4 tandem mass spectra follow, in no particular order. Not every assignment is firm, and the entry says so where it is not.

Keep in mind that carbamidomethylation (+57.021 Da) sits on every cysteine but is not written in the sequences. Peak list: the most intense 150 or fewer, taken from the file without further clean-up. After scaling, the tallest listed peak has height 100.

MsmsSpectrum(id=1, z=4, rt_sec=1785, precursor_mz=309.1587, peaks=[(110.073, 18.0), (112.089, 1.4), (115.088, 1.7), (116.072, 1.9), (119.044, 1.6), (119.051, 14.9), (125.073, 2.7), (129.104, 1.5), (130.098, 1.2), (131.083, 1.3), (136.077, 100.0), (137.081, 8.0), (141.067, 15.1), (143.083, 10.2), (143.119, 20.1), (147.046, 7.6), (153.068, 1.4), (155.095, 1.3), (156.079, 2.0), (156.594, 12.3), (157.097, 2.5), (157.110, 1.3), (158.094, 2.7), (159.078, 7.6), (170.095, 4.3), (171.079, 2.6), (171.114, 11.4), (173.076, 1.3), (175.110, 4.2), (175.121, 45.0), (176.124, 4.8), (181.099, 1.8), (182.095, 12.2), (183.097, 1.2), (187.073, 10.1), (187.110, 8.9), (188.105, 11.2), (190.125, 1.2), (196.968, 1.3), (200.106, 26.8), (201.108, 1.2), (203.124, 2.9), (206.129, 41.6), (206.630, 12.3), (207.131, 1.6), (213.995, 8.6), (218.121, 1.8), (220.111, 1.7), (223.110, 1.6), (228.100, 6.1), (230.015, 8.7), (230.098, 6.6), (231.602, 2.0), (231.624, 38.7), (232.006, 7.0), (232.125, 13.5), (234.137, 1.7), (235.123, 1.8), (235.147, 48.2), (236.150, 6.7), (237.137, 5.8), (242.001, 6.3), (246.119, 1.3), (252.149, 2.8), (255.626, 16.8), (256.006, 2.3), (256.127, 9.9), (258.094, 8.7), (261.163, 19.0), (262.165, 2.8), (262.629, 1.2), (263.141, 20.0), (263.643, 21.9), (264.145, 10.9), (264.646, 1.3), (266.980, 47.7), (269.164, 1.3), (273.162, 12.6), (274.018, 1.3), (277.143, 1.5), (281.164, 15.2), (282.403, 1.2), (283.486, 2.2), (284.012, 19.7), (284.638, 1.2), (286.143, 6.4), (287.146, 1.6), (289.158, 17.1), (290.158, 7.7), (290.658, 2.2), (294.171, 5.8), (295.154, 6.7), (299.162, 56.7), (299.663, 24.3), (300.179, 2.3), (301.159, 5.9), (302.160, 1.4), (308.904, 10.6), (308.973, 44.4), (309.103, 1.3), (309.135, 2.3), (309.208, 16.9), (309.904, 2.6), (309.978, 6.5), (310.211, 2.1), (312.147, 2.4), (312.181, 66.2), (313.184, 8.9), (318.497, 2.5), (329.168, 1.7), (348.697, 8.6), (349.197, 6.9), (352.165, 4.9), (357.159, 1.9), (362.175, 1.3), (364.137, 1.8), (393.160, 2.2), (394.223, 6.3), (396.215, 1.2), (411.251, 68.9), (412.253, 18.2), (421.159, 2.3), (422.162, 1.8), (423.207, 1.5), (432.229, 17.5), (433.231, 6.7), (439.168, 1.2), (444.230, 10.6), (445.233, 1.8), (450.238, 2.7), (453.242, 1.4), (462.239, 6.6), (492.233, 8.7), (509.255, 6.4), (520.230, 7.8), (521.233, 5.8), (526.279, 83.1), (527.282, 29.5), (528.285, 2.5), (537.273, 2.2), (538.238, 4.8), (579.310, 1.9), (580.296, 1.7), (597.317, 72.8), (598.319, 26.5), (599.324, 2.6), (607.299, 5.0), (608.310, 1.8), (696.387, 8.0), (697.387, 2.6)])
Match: YVGSMVADVHR
Conf.: firm, 99%
Peak identities: 175.121 is y1+ +R; 312.181 is y2+ +H; 156.594 is y2++; 411.251 is y3+ +V; 206.129 is y3++; 526.279 is y4+ +D; 263.643 is y4++; 597.317 is y5+ +A; 299.162 is y5++; 696.387 is y6+ +V; 348.697 is y6++; 263.141 is b2+ +YV; 538.238 is b5+ +GSM; 157.110 is y1-H2O+; 158.094 is y1-NH3+; 294.171 is y2-H2O+; 295.154 is y2-NH3+; 394.223 is y3-NH3+; 509.255 is y4-NH3+; 579.310 is y5-H2O+; 580.296 is y5-NH3+; 520.230 is b5-H2O+; 235.147 is a2+; 129.104 is VG-CO internal; 143.119 is VA-CO internal; 157.097 is VG internal; 159.078 is AD-CO internal; 171.114 is VA internal; 187.073 is AD internal; 237.137 is VH internal; 286.143 is VAD internal; 352.165 is DVH internal; 110.073 is imm. H; 112.089 is imm. R-NH3; 136.077 is imm. Y; 137.081 is imm. Y M+1; 176.124 is y1+ M+1; 206.630 is y3++ M+1; 207.131 is y3++ M+2; 236.150 is a2+ M+1; 264.145 is y4++ M+1; 264.646 is y4++ M+2; 287.146 is VAD internal M+1; 299.663 is y5++ M+1; 313.184 is y2+ M+1; 349.197 is y6++ M+1; 412.253 is y3+ M+1; 527.282 is y4+ M+1; 528.285 is y4+ M+2; 598.319 is y5+ M+1; 599.324 is y5+ M+2; 697.387 is y6+ M+1

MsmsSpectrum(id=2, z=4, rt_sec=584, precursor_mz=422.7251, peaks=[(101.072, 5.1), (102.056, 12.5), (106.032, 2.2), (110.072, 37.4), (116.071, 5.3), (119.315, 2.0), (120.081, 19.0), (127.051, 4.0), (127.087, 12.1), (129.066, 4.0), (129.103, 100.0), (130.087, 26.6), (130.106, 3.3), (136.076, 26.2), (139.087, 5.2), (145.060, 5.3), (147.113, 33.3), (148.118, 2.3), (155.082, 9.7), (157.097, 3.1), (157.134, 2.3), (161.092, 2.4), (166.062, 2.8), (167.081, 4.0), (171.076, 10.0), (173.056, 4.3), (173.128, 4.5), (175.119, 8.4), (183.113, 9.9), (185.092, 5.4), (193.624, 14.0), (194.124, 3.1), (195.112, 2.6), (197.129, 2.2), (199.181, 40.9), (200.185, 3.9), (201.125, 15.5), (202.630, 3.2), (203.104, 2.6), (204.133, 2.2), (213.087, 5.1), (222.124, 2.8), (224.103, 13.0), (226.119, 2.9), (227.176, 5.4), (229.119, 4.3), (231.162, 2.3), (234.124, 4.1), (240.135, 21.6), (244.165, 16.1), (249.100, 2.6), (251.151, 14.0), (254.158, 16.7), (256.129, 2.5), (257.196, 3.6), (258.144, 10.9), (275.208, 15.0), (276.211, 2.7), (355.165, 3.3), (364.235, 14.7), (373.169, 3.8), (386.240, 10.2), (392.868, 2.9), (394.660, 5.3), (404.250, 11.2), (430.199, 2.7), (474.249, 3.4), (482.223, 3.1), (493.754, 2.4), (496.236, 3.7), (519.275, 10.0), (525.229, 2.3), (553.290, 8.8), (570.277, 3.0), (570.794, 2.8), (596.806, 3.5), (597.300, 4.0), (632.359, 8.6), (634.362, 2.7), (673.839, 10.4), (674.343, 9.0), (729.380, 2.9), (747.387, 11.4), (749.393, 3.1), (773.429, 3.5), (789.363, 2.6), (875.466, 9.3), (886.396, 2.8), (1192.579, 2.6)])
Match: LLDGPSTEKDLDEKK
Conf.: firm, 99%
Peak identities: 147.113 is y1+ +K; 275.208 is y2+ +K; 404.250 is y3+ +E; 202.630 is y3++; 519.275 is y4+ +D; 632.359 is y5+ +L; 747.387 is y6+ +D; 553.290 is y9++ +TEK; 596.806 is y10++ +S; 673.839 is y12++ +GP; 227.176 is b2+ +LL; 129.103 is y1-H2O+; 130.087 is y1-NH3+; 257.196 is y2-H2O+; 386.240 is y3-H2O+; 193.624 is y3-H2O++; 729.380 is y6-H2O+; 493.754 is y8-H2O++; 199.181 is a2+; 373.169 is EKD internal; 102.056 is imm. E; 130.106 is y1-H2O+ M+1; 148.118 is y1+ M+1; 194.124 is y3-H2O++ M+1; 200.185 is a2+ M+1; 276.211 is y2+ M+1; 674.343 is y12++ M+1

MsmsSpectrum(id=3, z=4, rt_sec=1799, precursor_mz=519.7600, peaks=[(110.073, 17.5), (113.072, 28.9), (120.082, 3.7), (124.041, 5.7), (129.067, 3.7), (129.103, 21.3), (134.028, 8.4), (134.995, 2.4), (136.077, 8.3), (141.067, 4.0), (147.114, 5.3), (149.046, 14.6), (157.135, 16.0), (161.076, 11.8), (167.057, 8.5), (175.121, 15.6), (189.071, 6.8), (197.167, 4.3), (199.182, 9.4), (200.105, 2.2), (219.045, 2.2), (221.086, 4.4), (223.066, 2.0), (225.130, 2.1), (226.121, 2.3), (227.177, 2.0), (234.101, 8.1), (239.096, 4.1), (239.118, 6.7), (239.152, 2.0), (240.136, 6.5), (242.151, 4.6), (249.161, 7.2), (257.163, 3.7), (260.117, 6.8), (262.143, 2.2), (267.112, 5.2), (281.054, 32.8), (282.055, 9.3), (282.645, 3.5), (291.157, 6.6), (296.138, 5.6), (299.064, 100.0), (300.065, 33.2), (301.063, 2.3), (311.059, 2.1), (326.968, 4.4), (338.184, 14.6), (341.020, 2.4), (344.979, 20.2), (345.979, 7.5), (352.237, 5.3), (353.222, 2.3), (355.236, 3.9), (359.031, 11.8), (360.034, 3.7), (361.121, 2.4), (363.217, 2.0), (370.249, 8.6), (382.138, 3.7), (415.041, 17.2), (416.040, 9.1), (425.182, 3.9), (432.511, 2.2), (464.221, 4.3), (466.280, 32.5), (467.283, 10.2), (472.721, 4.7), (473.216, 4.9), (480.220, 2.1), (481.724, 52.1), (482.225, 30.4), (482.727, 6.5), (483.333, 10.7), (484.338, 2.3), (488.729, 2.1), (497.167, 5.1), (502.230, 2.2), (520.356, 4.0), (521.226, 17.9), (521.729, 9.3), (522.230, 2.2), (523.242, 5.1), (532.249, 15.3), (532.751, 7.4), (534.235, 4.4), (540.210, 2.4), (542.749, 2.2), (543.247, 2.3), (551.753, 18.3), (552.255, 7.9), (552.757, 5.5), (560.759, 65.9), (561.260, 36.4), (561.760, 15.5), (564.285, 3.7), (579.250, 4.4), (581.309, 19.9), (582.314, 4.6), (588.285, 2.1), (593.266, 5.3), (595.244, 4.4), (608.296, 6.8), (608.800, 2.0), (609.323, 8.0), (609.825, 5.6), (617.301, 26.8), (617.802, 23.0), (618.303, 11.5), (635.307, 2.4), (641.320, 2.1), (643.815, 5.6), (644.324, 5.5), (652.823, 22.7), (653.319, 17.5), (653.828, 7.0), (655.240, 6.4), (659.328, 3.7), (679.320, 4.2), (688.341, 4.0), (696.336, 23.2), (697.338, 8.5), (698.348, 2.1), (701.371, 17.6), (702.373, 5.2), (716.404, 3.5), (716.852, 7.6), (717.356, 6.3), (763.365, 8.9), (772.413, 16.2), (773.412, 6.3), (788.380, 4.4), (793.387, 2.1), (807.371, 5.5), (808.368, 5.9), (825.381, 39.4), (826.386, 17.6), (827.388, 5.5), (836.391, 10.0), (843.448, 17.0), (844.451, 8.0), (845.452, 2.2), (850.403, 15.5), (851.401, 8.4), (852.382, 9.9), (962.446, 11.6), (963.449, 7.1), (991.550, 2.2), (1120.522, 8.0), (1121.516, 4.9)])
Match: KQLLCGAAIGTHEDDKYR via the M+1 peak
Conf.: tentative, 60%
Other contenders: KQ[Deamidated]LLCGAAIGTHEDDKYR (speculative, 30%)
Either deamidation, or the instrument picked a heavier isotope.
Peak identities, taking the likeliest candidate: 175.121 is y1+ +R; 338.184 is y2+ +Y; 466.280 is y3+ +K; 581.309 is y4+ +D; 291.157 is y4++; 696.336 is y5+ +D; 825.381 is y6+ +E; 962.446 is y7+ +H; 481.724 is y7++; 532.249 is y8++ +T; 1120.522 is y9+ +G; 560.759 is y9++; 617.301 is y10++ +I; 652.823 is y11++ +A; 688.341 is y12++ +A; 716.852 is y13++ +G; 257.163 is b2+ +KQ; 370.249 is b3+ +L; 483.333 is b4+ +L; 225.130 is y3-NH3++; 564.285 is y4-NH3+; 282.645 is y4-NH3++; 807.371 is y6-H2O+; 472.721 is y7-H2O++; 473.216 is y7-NH3++; 523.242 is y8-H2O++; 551.753 is y9-H2O++; 608.296 is y10-H2O++; 643.815 is y11-H2O++; 239.152 is b2-H2O+; 240.136 is b2-NH3+; 120.082 is b2-H2O++; 352.237 is b3-H2O+; 353.222 is b3-NH3+; 129.067 is GA internal; 199.182 is LL-CO internal; 200.105 is GAA internal; 227.177 is LL internal; 239.118 is TH internal; 242.151 is QL internal; 267.112 is HE internal; 296.138 is GTH internal; 355.236 is QLL internal; 382.138 is HED internal; 425.182 is GTHE internal; 497.167 is HEDD internal; 110.073 is imm. H; 136.077 is imm. Y; 467.283 is y3+ M+1; 482.225 is y7++ M+1; 482.727 is y7++ M+2; 484.338 is b4+ M+1; 532.751 is y8++ M+1; 552.255 is y9-H2O++ M+1; 552.757 is y9-H2O++ M+2; 561.260 is y9++ M+1; 561.760 is y9++ M+2; 582.314 is y4+ M+1; 608.800 is y10-H2O++ M+1; 617.802 is y10++ M+1; 618.303 is y10++ M+2; 653.319 is y11++ M+1; 697.338 is y5+ M+1; 717.356 is y13++ M+1; 808.368 is y6-H2O+ M+1; 826.386 is y6+ M+1; 827.388 is y6+ M+2; 963.449 is y7+ M+1; 1121.516 is y9+ M+1

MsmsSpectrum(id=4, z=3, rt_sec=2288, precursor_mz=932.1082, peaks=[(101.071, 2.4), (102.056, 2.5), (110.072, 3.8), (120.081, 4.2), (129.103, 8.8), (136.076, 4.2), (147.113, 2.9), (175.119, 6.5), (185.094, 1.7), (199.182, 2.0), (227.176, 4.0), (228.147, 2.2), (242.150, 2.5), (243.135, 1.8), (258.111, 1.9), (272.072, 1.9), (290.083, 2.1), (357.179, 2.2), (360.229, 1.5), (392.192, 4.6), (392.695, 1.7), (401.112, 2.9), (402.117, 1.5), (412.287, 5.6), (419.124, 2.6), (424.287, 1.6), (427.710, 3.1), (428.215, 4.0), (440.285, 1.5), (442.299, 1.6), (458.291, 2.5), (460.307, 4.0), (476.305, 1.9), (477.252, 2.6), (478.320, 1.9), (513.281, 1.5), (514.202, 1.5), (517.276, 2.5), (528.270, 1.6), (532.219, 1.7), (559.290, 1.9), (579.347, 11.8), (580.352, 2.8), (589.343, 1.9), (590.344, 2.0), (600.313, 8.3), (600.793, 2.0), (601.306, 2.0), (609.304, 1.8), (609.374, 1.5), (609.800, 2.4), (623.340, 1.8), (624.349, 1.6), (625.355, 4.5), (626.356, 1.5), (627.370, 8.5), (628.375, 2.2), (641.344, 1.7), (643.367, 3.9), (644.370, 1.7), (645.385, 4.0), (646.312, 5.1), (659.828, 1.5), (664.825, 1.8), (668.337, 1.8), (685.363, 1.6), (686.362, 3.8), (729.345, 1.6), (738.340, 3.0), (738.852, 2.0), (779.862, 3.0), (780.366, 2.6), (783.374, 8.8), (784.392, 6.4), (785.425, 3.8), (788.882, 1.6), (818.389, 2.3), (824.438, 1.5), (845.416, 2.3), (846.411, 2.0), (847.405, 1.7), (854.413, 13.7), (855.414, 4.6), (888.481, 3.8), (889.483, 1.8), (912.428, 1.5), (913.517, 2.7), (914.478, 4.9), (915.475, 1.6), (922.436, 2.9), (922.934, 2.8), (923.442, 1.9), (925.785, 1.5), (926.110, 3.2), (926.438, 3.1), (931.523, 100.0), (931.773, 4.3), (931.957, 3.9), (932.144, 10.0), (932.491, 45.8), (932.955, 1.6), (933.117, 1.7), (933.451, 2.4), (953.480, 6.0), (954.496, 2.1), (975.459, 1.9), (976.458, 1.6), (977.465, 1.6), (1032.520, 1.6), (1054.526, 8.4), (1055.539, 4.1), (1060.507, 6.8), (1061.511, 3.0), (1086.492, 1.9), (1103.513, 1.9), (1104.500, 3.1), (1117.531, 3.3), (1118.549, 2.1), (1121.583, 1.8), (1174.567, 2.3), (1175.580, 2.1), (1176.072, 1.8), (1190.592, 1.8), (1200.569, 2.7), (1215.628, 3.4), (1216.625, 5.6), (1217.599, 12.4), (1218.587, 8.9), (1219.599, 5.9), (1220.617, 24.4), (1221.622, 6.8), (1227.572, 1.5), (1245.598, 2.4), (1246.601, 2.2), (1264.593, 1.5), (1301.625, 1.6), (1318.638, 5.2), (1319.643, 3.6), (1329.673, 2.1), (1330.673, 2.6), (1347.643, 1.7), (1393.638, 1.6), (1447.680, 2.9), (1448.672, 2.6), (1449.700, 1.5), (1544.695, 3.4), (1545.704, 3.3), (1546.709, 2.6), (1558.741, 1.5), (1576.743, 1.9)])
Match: RAPSTSPSFEGTQETYTVAHEENVR via the M+1 peak
Conf.: good, 90%
Peak identities: 175.119 is y1+ +R; 517.276 is y4+ +ENV; 646.312 is y5+ +E; 783.374 is y6+ +H; 392.192 is y6++; 854.413 is y7+ +A; 427.710 is y7++; 953.480 is y8+ +V; 477.252 is y8++; 1054.526 is y9+ +T; 1217.599 is y10+ +Y; 609.304 is y10++; 1318.638 is y11+ +T; 659.828 is y11++; 1447.680 is y12+ +E; 228.147 is b2+ +RA; 513.281 is b5+ +PST; 600.313 is b6+ +S; 784.392 is b8+ +PS; 1060.507 is b10+ +FE; 1117.531 is b11+ +G; 1218.587 is b12+ +T; 609.800 is b12++; 738.340 is b14++ +QE; 1576.743 is b15+ +T; 788.882 is b15++; 1301.625 is y11-NH3+; 1200.569 is b12-H2O+; 600.793 is b12-H2O++; 664.825 is b13-H2O++; 729.345 is b14-H2O++; 1558.741 is b15-H2O+; 779.862 is b15-H2O++; 912.428 is b17-NH3++; 1032.520 is a10+; 925.785 is p-H2O+++; 926.110 is p-NH3+++; 931.773 is p+++; 185.094 is PS internal; 258.111 is QE internal; 357.179 is APST internal; 101.071 is imm. Q; 102.056 is imm. E; 110.072 is imm. H; 120.081 is imm. F; 136.076 is imm. Y; 392.695 is y6++ M+1; 428.215 is y7++ M+1; 780.366 is b15-H2O++ M+1; 855.414 is y7+ M+1; 926.438 is p-NH3+++ M+1; 1061.511 is b10+ M+1; 1219.599 is b12+ M+1; 1319.643 is y11+ M+1; 1448.672 is y12+ M+1

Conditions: The biological source of the sample is Homo sapiens. Peptides were produced with trypsin as the protease. The data were collected using HCD fragmentation.